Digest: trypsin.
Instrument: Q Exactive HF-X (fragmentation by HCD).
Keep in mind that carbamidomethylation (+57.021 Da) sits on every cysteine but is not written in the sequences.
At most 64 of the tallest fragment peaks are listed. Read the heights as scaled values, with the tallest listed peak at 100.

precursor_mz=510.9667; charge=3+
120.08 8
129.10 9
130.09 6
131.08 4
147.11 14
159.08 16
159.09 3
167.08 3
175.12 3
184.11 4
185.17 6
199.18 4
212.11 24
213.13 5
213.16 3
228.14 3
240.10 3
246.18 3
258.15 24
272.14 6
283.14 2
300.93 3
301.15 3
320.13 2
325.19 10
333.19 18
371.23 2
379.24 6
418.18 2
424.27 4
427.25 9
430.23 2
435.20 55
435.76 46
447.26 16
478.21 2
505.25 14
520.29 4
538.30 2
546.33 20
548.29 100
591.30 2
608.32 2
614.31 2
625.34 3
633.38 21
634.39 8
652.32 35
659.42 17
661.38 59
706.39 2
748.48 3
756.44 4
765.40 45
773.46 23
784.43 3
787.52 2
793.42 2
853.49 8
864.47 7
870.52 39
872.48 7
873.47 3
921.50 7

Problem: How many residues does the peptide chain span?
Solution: Residues: 13.

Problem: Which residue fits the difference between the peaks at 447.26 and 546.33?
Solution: Difference 99.07, in line with valine (V) (residue mass 99.07).

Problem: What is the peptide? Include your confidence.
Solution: RYDLIPNLVNSVK
Confidence in the match: very strong, 99%

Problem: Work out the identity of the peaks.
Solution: [(548.29, "b4"), (661.38, "b5"), (435.20, "b3"), (435.76, "y8^2"), (870.52, "y8"), (212.11, "int(PN)"), (773.46, "y7"), (633.38, "a5"), (546.33, "y5"), (659.42, "y6"), (447.26, "y4"), (147.11, "y1"), (325.19, "int(IPN)"), (427.25, "y8-17^2"), (129.10, "y1-18"), (853.49, "y8-17"), (872.48, "b7"), (130.09, "y1-17"), (185.17, "int(LV-28)"), (184.11, "int(PN-28)"), (756.44, "y7-17"), (213.16, "int(LV)"), (246.18, "y2"), (301.15, "int(VNS)"), (228.14, "int(NL)"), (625.34, "int(PNLVNS)"), (283.14, "int(VNS-18)"), (538.30, "int(PNLVN)"), (418.18, "b3-17"), (430.23, "y4-17")]
Likely co-fragmented peptide: TGVLFGDWK [z=2] - b2 159.08, b3 258.15, y2 333.19, b4 371.23, y4 505.25, y5 652.32, y6 765.40, y7 864.47, y8 921.50